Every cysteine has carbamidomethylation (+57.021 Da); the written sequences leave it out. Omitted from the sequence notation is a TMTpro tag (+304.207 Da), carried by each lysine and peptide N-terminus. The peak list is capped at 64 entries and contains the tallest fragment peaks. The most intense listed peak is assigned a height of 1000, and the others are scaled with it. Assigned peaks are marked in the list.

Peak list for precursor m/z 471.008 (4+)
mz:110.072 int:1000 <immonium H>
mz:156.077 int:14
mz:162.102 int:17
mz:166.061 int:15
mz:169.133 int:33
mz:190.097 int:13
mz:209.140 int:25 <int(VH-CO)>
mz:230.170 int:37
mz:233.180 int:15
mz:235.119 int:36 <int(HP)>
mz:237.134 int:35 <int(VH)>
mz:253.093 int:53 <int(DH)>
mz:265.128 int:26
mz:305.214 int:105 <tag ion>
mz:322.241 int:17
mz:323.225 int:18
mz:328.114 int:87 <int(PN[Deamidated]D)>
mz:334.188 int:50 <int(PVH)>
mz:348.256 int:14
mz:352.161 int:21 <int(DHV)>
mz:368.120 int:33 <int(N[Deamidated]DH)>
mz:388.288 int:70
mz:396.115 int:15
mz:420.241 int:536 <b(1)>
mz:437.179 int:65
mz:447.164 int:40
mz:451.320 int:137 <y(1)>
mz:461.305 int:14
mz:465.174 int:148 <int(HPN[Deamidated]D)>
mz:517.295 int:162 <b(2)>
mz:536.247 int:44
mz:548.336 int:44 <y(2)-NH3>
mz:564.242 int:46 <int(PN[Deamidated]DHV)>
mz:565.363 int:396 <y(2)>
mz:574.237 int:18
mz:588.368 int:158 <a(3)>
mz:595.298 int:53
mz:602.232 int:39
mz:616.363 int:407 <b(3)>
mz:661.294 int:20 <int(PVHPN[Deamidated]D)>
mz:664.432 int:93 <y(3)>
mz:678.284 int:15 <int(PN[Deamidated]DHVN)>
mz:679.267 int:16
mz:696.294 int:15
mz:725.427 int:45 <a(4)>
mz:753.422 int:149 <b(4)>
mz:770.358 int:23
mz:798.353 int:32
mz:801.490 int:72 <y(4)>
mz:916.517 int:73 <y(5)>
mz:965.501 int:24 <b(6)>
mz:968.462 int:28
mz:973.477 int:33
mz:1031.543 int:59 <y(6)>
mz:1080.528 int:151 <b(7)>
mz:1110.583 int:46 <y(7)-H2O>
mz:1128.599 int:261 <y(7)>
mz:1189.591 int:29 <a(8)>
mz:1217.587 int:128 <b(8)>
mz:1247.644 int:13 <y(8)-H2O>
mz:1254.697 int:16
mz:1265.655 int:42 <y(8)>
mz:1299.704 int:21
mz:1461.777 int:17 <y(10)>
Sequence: DPVHPN[Deamidated]DHVNK
Reliability: almost certain
Modifications: deamidation on N6; Molecular formula: C70[13C]14H131N19[15N]4O25; Share of listed intensity explained: 86%; Backbone bonds with an ion: 10 of 10; Protein: Fumarate hydratase, mitochondrial (LOC103055568, A0A9F2RAL6); Organism: Python bivittatus; Order not shown by the fragments: none

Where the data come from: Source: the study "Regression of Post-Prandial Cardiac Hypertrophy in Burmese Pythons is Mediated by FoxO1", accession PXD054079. Source species: Python bivittatus. Experimental condition: material: heart ventricle tissue; mixed: pooled feeding timepoints (TMT multiplex). Digestion protease: trypsin. The data come from Q Exactive HF-X. Charge deconvolution was applied to those fragments whose charge was readable.